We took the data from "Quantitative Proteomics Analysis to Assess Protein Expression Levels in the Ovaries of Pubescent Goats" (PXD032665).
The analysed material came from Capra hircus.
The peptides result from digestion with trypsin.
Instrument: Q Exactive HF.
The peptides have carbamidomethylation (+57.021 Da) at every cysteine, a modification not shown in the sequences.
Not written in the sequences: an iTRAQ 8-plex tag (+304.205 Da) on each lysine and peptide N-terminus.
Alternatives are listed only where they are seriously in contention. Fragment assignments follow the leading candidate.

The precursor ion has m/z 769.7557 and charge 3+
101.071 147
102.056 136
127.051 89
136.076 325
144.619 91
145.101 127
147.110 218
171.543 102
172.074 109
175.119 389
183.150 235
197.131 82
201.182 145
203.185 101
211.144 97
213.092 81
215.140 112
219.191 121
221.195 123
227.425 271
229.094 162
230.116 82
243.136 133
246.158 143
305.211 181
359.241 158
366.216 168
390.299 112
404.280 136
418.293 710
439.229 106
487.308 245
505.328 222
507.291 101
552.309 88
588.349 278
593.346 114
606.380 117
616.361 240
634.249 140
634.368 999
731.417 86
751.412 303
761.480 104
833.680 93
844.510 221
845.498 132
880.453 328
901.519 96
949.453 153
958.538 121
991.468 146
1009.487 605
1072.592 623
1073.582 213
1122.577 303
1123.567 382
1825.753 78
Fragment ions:
immonium Q	101.07
immonium E	102.06
immonium Y	136.08
y1	175.12
PL-CO internal	183.15
PL internal	211.14
LE-CO internal	215.14
GGN internal	229.09
LE internal	243.14
y2	246.16
intact tag	305.21
y3	359.24
a1	390.30
b1	418.29
PLGGN internal	439.23
y4	487.31
b2	505.33
y5	588.35
a3	606.38
b3-H2O	616.36
b3	634.37
b4	731.42
y6	751.41
b5	844.51
y7	880.45
b6	901.52
b7	958.54
y8-H2O	991.47
y8	1009.49
b8	1072.59
y9	1122.58
Proposed peptides:
* LSEPLGGNLLEEYTQLAR - 0.99
Chemical formula: C95[13C]7H167N26[15N]O33 | Calculated monoisotopic mass: 2306.2425 Da | Precursor error: +1.2 ppm | Cleavages seen: 17 of 17 | Order not shown by the fragments: none